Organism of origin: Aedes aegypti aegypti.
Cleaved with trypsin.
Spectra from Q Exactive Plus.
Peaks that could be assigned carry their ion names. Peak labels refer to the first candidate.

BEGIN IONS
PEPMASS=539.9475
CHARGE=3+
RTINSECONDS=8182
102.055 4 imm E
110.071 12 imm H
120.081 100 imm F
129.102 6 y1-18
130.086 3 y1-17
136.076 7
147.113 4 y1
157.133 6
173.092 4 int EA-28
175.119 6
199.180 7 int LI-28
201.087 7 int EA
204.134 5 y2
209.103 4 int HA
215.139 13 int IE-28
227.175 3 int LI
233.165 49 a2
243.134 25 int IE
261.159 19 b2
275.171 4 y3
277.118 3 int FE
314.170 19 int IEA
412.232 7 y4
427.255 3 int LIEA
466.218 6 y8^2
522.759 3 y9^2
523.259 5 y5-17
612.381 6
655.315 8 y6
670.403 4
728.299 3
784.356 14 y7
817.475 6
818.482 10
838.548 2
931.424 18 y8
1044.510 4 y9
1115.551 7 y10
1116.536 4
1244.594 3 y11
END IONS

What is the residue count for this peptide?
The peptide is 14 residues long.

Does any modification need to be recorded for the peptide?
No modification to report.

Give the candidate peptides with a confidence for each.
FLIEALFEDQHAGK
Confidence in the match: almost certain, 99%